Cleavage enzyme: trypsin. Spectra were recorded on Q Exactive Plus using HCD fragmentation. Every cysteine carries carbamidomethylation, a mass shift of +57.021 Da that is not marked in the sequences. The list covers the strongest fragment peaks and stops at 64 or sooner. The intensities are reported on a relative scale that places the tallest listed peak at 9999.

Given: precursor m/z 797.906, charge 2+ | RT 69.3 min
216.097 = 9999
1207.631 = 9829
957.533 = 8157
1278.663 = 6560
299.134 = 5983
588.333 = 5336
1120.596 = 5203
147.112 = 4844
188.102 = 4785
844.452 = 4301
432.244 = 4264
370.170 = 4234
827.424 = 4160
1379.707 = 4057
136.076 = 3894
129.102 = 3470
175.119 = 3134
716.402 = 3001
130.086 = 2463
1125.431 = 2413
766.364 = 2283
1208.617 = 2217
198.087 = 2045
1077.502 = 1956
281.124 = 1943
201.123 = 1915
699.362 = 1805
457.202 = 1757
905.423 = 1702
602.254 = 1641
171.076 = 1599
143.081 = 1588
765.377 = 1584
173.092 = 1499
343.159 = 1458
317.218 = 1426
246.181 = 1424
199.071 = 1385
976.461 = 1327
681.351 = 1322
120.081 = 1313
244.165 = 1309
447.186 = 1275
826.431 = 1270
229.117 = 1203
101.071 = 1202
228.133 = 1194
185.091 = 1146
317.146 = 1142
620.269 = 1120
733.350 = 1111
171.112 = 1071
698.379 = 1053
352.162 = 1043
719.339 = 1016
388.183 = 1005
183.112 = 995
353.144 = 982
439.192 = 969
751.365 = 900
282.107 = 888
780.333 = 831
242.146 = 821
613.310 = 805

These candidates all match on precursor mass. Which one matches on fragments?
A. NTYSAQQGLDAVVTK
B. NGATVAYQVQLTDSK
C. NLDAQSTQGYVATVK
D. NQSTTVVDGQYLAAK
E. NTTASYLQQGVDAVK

Candidate E: NTTASYLQQGVDAVK. Tally of matched b and y ions: 3 for A, 1 for B, 4 for C, 1 for D and 16 for E.

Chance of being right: 99%
Annotated peaks:
216.097  b2
1207.631  y11
957.533  y9
1278.663  y12
299.134  b3-H2O
588.333  y6
1120.596  y10
147.112  y1
188.102  a2
844.452  y8
432.244  y4
370.170  b4-H2O
827.424  y8-NH3
1379.707  y13
136.076  immonium Y
129.102  y1-H2O
716.402  y7
130.086  y1-NH3
198.087  b2-H2O
699.362  y7-NH3
457.202  b5-H2O
173.092  int. TA
343.159  int. GVDA
317.218  y3
246.181  y2
199.071  b2-NH3
681.351  y13-H2O^2
826.431  y8-H2O
101.071  immonium Q
317.146  b3
620.269  b6-H2O
733.350  b7-H2O
171.112  int. AV
698.379  y7-H2O
388.183  b4
751.365  b7